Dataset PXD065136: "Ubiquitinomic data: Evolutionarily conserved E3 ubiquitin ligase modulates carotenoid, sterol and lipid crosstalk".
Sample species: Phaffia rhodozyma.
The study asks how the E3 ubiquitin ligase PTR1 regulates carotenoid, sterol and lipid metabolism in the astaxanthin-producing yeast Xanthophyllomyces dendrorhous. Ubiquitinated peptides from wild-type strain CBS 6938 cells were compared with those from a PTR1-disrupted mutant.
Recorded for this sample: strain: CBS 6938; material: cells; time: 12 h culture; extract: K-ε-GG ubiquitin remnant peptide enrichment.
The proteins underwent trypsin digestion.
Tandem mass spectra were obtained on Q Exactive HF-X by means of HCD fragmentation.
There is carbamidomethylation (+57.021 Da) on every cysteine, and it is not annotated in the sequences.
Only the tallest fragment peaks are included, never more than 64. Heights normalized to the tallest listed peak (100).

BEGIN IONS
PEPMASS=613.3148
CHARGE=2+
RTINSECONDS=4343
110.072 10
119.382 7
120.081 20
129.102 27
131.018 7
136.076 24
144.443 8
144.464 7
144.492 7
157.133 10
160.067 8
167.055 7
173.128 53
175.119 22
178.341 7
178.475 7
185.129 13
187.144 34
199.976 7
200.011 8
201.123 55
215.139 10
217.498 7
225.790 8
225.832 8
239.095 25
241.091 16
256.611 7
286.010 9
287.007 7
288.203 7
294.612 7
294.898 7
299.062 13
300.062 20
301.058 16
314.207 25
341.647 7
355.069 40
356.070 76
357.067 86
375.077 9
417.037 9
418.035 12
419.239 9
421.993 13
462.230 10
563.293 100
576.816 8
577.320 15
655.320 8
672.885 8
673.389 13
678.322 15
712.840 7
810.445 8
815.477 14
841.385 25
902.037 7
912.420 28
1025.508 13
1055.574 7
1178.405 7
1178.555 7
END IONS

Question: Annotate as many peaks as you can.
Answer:
175.119  y1
563.293  y4
678.322  y5
841.385  y6
912.420  y7
1025.508  y8
201.123  b2
314.207  b3
173.128  a2
136.076  immonium Y

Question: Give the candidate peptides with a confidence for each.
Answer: SLLAYDPYQR
Confidence in the match: 0.99

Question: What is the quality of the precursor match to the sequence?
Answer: The m/z should be 613.3142 in theory, so the error is +0.9 ppm.

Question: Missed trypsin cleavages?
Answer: No missed cleavages.

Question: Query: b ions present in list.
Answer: b2 and b3.

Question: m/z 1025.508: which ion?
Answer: The ion y8 gives the peak at m/z 1025.508; it corresponds to the last 8 residues (LAYDPYQR), charge 1+.